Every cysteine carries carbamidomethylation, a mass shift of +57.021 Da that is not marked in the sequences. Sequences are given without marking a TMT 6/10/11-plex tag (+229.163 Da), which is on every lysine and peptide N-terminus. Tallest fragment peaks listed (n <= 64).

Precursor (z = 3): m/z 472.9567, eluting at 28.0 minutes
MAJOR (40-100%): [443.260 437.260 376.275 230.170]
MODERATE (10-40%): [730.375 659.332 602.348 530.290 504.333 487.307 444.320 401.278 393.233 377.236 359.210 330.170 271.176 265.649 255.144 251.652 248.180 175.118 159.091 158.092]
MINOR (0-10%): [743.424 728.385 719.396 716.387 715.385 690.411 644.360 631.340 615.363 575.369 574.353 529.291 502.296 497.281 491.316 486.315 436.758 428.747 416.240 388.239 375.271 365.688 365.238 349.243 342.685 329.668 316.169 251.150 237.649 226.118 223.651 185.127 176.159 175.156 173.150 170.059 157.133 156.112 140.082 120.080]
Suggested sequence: SAVQQVAQK
Confidence: 99%
Mods: only the fixed ones
Chemical formula: C56[13C]8H111N15[15N]2O18
Precursor mass error: -1.4 ppm
Measured neutral mass: 1415.848 Da
Peak labels: intact tag at 230.17 | y1 at 376.28 | b2 at 388.24 | b3 at 487.31 | y2 at 504.33 | y3 at 575.37 | b4 at 615.36 | b5 at 743.42

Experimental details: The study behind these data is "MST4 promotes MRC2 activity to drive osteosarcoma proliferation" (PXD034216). The material is from Homo sapiens. Sample conditions: strain: SaOS-2; material: osteosarcoma cells; tmt mix: MST4 overexpression and empty vector control, three replicates each. Cleavage enzyme: trypsin. Precursors were fragmented using HCD; instrument: Orbitrap Fusion.